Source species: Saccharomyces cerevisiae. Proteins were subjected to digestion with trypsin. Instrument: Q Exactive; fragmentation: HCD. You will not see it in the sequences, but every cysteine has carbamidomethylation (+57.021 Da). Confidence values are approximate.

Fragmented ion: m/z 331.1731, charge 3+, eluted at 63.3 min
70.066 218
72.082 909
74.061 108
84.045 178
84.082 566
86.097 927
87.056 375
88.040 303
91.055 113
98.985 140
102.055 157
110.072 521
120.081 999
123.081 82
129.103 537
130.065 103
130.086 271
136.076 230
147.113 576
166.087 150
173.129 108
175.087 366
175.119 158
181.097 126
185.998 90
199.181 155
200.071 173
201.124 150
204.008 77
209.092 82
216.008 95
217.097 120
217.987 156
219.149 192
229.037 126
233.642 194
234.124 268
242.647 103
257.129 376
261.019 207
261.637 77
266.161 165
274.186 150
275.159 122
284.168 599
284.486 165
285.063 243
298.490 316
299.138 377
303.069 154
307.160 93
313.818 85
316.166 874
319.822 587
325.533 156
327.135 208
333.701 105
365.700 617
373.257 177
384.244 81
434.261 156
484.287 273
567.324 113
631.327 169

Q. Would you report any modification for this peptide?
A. Yes, this peptide has oxidation on M4.

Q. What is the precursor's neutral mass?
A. With 1.00728 as the proton mass, (m/z − 1.00728) × 3 = 990.497 Da.

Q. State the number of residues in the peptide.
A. Length: 8 residues.

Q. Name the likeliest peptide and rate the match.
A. NFVM(+15.99)SIHK (firm)

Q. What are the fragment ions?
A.
| m/z | ion |
|---|---|
| 72.082 | imm V |
| 74.061 | y1++ |
| 84.082 | imm K-NH3 |
| 86.097 | imm L/I |
| 87.056 | a1+ |
| 110.072 | imm H |
| 120.081 | imm F |
| 129.103 | y1-H2O+ |
| 130.086 | y1-NH3+ |
| 147.113 | y1+ |
| 173.129 | int. SI-CO |
| 201.124 | int. SI |
| 233.642 | y4-H2O++ |
| 234.124 | a2+ |
| 242.647 | y4++ |
| 266.161 | y2-H2O+ |
| 284.168 | y2+ |
| 307.160 | y5-H2O++ |
| 316.166 | y5++ |
| 333.701 | y6-CH4SO++ |
| 365.700 | y6++ |
| 484.287 | y4+ |
| 567.324 | y5-CH4SO+ |
| 631.327 | y5+ |

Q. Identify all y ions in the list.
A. y1, y2, y4, y5 and y6.

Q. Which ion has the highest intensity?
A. m/z 120.081 = imm F; the immonium ion of phenylalanine.

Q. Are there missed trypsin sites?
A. There are none.